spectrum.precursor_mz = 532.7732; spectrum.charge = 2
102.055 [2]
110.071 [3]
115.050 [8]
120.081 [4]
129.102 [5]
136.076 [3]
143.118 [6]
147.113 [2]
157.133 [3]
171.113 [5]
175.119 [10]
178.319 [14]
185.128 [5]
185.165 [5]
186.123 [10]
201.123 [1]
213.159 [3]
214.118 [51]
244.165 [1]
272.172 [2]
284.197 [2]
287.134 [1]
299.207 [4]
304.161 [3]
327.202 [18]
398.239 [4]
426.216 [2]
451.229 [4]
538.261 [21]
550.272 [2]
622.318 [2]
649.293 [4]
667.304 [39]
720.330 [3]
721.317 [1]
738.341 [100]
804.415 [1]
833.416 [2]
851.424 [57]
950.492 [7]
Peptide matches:
1. (+43.01)-AVIAESFER (45%)
2. (+43.01)-AVLAESFER (45%)
Mass alone cannot separate the I and L versions.
Neutral mass: 1063.532 Da
Assigned peaks, taking the likeliest candidate:
- 175.119: y1
- 304.161: y2
- 451.229: y3
- 538.261: y4
- 667.304: y5
- 738.341: y6
- 851.424: y7
- 426.216: y7(2+)
- 950.492: y8
- 115.050: b1
- 214.118: b2
- 327.202: b3
- 398.239: b4
- 287.134: y2-NH3
- 649.293: y5-H2O
- 720.330: y6-H2O
- 721.317: y6-NH3
- 833.416: y7-H2O
- 186.123: a2
- 299.207: a3
- 157.133: internal IA-CO
- 185.128: internal IA
- 185.165: internal VI-CO
- 213.159: internal VI
- 284.197: internal VIA
- 102.055: imm. E
- 120.081: imm. F

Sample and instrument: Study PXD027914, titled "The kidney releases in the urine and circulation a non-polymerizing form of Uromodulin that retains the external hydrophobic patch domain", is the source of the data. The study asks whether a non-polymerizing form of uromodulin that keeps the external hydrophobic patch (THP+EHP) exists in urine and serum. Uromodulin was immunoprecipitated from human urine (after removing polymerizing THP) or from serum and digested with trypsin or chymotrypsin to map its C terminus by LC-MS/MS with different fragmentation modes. Conditions of this sample: organism: Homo sapiens; method: Orbitrap Fusion Lumos, trypsin digest, EThcD. Enzyme: trypsin. Acquired with HCD fragmentation.